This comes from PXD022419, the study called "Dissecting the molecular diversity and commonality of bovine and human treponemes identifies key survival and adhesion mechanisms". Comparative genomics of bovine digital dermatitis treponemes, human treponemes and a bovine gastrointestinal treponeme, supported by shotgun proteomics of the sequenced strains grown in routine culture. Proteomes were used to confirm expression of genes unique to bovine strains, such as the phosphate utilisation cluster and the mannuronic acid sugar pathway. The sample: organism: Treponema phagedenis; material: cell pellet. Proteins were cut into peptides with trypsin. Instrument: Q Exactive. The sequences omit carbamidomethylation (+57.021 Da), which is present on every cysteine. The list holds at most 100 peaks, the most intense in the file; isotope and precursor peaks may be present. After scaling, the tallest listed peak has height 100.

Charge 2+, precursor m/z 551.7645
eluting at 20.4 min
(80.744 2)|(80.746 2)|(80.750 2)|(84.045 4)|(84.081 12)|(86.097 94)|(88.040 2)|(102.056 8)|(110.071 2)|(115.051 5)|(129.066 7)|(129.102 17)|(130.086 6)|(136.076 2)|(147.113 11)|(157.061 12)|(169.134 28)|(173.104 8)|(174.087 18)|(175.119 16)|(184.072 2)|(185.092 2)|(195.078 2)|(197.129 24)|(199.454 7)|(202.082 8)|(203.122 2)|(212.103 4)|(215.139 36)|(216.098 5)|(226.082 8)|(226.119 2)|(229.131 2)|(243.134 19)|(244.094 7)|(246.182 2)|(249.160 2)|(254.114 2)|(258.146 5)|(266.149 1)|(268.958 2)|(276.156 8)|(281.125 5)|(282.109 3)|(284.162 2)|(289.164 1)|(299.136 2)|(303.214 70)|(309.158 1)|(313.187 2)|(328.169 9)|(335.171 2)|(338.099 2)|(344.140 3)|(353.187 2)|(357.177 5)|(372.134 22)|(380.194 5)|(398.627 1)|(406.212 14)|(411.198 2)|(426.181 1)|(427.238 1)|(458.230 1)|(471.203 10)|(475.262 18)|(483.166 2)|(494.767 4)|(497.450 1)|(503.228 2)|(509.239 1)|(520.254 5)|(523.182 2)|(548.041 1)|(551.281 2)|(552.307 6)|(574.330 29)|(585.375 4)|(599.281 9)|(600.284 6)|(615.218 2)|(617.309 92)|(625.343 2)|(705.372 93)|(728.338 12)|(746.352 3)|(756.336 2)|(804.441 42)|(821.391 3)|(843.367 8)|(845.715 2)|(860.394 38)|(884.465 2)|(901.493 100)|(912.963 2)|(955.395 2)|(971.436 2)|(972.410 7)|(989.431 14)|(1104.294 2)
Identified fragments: 147.113: y1, 246.182: y2, 406.212: y3, 520.254: y4, 617.309: y5, 309.158: y5²⁺, 746.352: y6, 860.394: y7, 989.431: y8, 243.134: b2, 357.177: b3, 129.102: y1-H2O, 130.086: y1-NH3, 503.228: y4-NH3, 728.338: y6-H2O, 843.367: y7-NH3, 972.410: y8-NH3, 215.139: a2, 372.134: internal PNC, 471.203: internal PNCV, 84.045: imm. E-H2O, 84.081: imm. K-NH3, 86.097: imm. L/I, 102.056: imm. E
Likeliest peptide: IENEPNCVK
Reliability: 99%
Elemental formula: C45H75N13O17S
Error: +1.8 ppm
Cleavages seen: 8 of 8
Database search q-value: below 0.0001
Precursor neutral mass: 1101.514 Da
Residues whose order the peaks leave open: none
Further peaks fit a co-eluting peptide: NSPVMVGDKR/2 at m/z 551.79, with 175.119: y1, 202.082: b2, 299.136: b3, 303.214: y2, 475.262: y4, 574.330: y5, 705.372: y6, 804.441: y7, 901.493: y8